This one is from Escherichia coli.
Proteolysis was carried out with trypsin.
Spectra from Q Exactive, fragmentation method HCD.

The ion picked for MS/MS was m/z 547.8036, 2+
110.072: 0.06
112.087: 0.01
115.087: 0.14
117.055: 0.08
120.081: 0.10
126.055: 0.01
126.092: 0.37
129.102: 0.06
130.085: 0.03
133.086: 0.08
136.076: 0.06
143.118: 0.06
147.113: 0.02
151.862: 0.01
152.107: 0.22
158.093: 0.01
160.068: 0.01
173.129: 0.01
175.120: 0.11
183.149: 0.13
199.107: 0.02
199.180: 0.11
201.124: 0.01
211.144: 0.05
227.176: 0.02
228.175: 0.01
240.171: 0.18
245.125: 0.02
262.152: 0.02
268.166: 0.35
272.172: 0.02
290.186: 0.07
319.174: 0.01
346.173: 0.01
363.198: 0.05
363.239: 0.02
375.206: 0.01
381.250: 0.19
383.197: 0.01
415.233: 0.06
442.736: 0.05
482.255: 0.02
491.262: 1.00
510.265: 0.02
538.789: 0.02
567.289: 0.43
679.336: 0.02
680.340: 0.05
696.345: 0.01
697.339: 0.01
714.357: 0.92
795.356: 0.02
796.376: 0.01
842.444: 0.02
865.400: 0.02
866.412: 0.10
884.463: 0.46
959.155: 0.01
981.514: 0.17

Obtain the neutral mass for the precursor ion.
Multiplying (m/z − 1.00728) by 2 gives a neutral mass of 1093.593 Da.

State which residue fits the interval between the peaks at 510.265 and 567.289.
For a gap of 57.024, the match is glycine (G), with residue mass 57.021.

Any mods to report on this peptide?
Yes, the peptide bears acetylation on K3.

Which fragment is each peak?
175.12 = y1, 262.15 = y2, 363.20 = y3, 510.27 = y4, 567.29 = y5, 714.36 = y6, 884.46 = y7, 442.74 = y7²⁺, 981.51 = y8, 491.26 = y8²⁺, 211.14 = b2, 381.25 = b3, 158.09 = y1-NH3, 245.13 = y2-NH3, 346.17 = y3-NH3, 696.35 = y6-H2O, 482.26 = y8-H2O²⁺, 363.24 = b3-H2O, 183.15 = a2, 240.17 = int. PK[Acetyl]-CO, 268.17 = int. PK[Acetyl], 415.23 = int. PK[Acetyl]F, 112.09 = immonium R-NH3, 120.08 = immonium F, 126.09 = immonium K(ac)-NH3, 143.12 = immonium K(ac)

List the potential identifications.
LPK[Acetyl]FGFTSR
Certainty: 90%